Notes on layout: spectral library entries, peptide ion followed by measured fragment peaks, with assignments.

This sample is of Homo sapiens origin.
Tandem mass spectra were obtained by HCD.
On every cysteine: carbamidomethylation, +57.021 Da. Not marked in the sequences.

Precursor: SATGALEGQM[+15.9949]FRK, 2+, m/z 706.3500
> (129.102 9) = y(1)-H2O
> (131.082 17) = a(2)
> (159.077 31) = b(2)
> (167.093 8)
> (175.119 8)
> (178.061 8)
> (195.088 39)
> (219.113 7)
> (230.114 22) = internal ATG
> (260.124 8) = b(3)
> (272.172 15)
> (299.135 26) = b(4)-H2O
> (303.214 8) = y(2)
> (317.146 10) = b(4)
> (323.147 13)
> (342.177 8)
> (352.162 9)
> (360.188 8) = a(5)
> (370.172 41) = b(5)-H2O
> (388.183 29) = b(5)
> (450.280 10) = y(3)
> (452.206 7)
> (483.256 14) = b(6)-H2O
> (496.263 8)
> (501.267 8) = b(6)
> (512.770 12) = y(8)(2+)
> (544.799 10) = y(10)-CH4SO(2+)
> (548.289 9) = y(9)(2+)
> (576.797 22) = y(10)(2+)
> (595.320 30) = y(11)-CH4SO(2+)
> (597.322 11) = y(4)
> (599.802 7)
> (612.299 8) = b(7)-H2O
> (618.311 8) = y(11)-H2O(2+)
> (627.319 49) = y(11)(2+)
> (665.347 15)
> (674.354 100) = prec-CH4SO(2+)
> (682.340 9)
> (683.347 10)
> (687.829 12)
> (688.330 19)
> (696.833 13)
> (697.345 33) = prec-H2O(2+)
> (718.402 35) = y(6)-CH4SO
> (725.381 7) = y(5)
> (752.373 7)
> (782.398 65) = y(6)
> (845.402 11)
> (846.407 21)
> (847.440 44) = y(7)-CH4SO
> (911.440 69) = y(7)
> (959.498 16)
> (960.522 38) = y(8)-CH4SO
> (962.476 21)
> (1024.526 53) = y(8)
> (1031.556 9)
> (1087.550 17)
> (1088.577 33)
> (1095.564 12) = y(9)
> (1152.587 23) = y(10)
> (1193.556 7)
> (1198.587 11)
> (1215.605 25)
> (1253.640 7) = y(11)
Conf.: 0.99

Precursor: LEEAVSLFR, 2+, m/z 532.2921
> (110.073 37)
> (120.083 31) = imm. F
> (129.104 51)
> (130.067 10)
> (132.082 11)
> (136.078 23)
> (147.115 16)
> (158.095 8) = y(1)-NH3
> (159.094 27)
> (171.152 9)
> (173.095 14)
> (175.122 96) = y(1)
> (199.184 15)
> (201.089 13)
> (201.127 8)
> (211.147 8)
> (213.090 9)
> (215.142 78) = a(2)
> (216.117 9)
> (225.102 11)
> (234.148 7)
> (237.138 9)
> (243.136 51) = b(2)
> (244.112 8)
> (244.170 8)
> (249.164 10)
> (286.156 10)
> (288.207 23)
> (302.089 7)
> (303.218 11)
> (315.177 71)
> (319.115 63)
> (322.192 10) = y(2)
> (343.114 14)
> (358.692 24)
> (372.182 11) = b(3)
> (388.139 12)
> (389.122 17)
> (399.243 7)
> (400.236 14)
> (417.264 88) = y(3)-H2O
> (435.276 7) = y(3)
> (458.317 11)
> (512.329 8)
> (515.266 31)
> (517.316 12)
> (522.312 55) = y(4)
> (523.242 9)
> (571.398 18)
> (599.297 8)
> (621.384 40) = y(5)
> (629.346 94)
> (654.376 8)
> (662.363 8)
> (680.394 8)
> (685.434 10)
> (692.420 44) = y(6)
> (716.379 10)
> (737.437 12)
> (751.431 11)
> (768.409 8)
> (803.456 8) = y(7)-H2O
> (821.463 100) = y(7)
> (950.503 29) = y(8)
Conf.: 0.99